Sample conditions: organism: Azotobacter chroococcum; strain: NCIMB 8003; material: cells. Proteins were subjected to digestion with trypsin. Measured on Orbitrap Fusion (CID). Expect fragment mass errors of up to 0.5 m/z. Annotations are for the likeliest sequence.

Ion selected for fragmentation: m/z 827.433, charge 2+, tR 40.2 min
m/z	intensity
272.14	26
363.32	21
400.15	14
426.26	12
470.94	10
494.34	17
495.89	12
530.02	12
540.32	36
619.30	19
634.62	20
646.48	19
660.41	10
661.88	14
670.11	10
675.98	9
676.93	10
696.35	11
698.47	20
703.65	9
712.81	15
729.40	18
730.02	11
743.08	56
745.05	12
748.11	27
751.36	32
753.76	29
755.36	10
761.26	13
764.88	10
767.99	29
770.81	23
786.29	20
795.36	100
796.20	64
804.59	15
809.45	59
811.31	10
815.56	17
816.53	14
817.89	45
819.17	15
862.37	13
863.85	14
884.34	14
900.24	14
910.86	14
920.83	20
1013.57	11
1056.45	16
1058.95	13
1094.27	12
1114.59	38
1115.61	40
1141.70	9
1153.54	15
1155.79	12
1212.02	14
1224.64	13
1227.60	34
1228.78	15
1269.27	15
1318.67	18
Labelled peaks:
729.40: y6
1013.57: y10
1114.59: y11
1227.60: y12
540.32: b5
698.47: b7
755.36: b8
272.14: y2 or b3-H2O
1228.78: y12 isotope
Best match: AM(+15.99)AHITGGGLTENIPR
Probability: 0.90
Runners-up: none found
Modifications: oxidation on M2
Elemental formula: C69H116N22O23S
Theoretical neutral mass: 1652.8304 Da
Matched intensity: 16%